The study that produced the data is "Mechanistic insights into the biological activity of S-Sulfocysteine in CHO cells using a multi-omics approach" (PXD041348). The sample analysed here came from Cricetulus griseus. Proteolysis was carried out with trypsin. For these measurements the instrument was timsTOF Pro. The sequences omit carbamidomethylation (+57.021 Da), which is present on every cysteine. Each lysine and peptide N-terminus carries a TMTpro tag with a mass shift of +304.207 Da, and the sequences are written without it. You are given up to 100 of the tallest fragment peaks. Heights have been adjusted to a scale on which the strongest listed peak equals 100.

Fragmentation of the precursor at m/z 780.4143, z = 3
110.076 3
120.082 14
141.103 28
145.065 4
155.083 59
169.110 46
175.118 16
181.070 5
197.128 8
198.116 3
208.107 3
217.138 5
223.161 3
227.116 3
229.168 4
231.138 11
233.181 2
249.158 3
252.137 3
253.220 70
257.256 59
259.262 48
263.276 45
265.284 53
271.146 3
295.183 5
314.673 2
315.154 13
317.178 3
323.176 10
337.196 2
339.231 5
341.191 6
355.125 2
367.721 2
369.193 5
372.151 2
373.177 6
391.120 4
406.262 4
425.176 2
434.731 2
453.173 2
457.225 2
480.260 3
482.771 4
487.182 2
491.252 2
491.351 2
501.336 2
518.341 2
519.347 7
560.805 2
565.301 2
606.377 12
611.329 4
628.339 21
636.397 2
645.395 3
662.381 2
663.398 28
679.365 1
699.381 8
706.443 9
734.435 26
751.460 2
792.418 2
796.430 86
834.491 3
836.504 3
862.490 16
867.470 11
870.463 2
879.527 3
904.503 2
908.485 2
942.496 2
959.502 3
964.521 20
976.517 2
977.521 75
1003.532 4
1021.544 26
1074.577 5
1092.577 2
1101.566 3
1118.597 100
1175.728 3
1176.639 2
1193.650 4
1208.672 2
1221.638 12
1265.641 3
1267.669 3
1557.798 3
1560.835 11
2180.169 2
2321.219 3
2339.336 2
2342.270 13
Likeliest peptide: TLSGAQDPFPGPAPAPVEGAR
Match confidence: near certain, 99%
Modified residues: only the fixed ones; Chemical formula: C98[13C]7H164N26[15N]2O32; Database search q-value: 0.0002; Precursor neutral mass: 2338.221 Da
Fragment annotation:
120.082: F immonium
155.083: internal PG
175.118: y1+
197.128: internal PV
314.673: y6++
341.191: y7-H2O++
372.151: internal GAQD
406.262: b1+
482.771: y10++
491.351: a2+
501.336: b2-H2O+
519.347: b2+
606.377: b3+
628.339: y6+
645.395: b4-H2O+
663.398: b4+
699.381: y7+
706.443: a5+
734.435: b5+
796.430: y8+
862.490: b6+
867.470: y9+
959.502: b7-H2O+
964.521: y10+
977.521: b7+
1003.532: y11-H2O+
1021.544: y11+
1074.577: b8+
1101.566: y12-NH3+
1118.597: y12+
1193.650: a9+
1221.638: b9+
1265.641: y13+